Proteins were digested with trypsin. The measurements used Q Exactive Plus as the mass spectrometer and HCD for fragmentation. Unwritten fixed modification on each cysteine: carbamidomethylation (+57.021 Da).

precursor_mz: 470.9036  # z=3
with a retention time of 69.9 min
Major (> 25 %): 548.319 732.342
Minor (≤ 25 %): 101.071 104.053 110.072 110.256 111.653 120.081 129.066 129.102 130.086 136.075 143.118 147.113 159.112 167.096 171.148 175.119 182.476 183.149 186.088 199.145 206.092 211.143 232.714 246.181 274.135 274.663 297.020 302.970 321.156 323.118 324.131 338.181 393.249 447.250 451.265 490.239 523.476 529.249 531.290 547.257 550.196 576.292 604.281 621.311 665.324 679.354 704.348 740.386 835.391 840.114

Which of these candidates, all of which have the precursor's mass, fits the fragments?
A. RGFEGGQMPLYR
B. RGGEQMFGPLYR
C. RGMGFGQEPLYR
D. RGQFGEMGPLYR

A

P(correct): 99%
Marked peaks:
175.119: y1
338.181: y2
451.265: y3
548.319: y4
274.663: y4²⁺
679.354: y5
490.239: b4
547.257: b5
274.135: b5²⁺
604.281: b6
732.342: b7
321.156: y2-NH3
531.290: y4-NH3
529.249: b5-H2O
704.348: a7
183.149: PL-CO internal
186.088: GQ internal
211.143: PL internal
101.071: Imm-Q
104.053: Imm-M
120.081: Imm-F
136.075: Imm-Y